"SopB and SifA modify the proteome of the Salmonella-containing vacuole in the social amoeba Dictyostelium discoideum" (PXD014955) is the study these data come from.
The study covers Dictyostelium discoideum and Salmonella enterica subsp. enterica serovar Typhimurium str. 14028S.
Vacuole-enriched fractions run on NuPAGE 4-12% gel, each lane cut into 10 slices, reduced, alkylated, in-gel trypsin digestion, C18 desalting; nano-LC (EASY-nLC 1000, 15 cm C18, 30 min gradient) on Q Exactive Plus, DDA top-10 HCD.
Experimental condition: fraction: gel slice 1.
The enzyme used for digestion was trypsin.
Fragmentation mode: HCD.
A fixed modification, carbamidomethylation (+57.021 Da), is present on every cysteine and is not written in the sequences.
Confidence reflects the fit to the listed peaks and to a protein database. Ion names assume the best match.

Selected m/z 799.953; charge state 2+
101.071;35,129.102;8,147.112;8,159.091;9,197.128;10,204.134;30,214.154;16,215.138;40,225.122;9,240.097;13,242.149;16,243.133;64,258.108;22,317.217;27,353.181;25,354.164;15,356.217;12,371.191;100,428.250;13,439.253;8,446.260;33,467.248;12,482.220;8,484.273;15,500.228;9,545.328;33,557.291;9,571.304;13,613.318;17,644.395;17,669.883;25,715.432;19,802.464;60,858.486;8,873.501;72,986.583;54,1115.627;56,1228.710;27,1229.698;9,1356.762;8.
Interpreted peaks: 371.191 (b3), 873.501 (y9), 243.133 (b2), 802.464 (y8), 1115.627 (y11), 986.583 (y10), 215.138 (a2), 101.071 (immonium Q), 545.328 (y5), 446.260 (y4), 204.134 (y2), 317.217 (y3), 1228.710 (y12), 669.883 (y13-H2O++), 353.181 (b3-H2O), 258.108 (int(EQ)), 715.432 (y7), 644.395 (y6), 613.318 (b5), 242.149 (int(QL)), 214.154 (int(QL-CO)), 484.273 (b4), 354.164 (b3-NH3), 240.097 (int(EQ-H2O)), 428.250 (y4-H2O), 467.248 (b4-NH3), 356.217 (int(LEL)), 225.122 (b2-H2O), 129.102 (y1-H2O), 147.112 (y1), 1356.762 (y13)
Candidate: IEQLELASAVVELGK
Match probability: 0.99
Modifications: none; Cleavages seen: 13 of 14; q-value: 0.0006; Measured neutral mass: 1597.891 Da; Residues the ladder does not order: I1-E2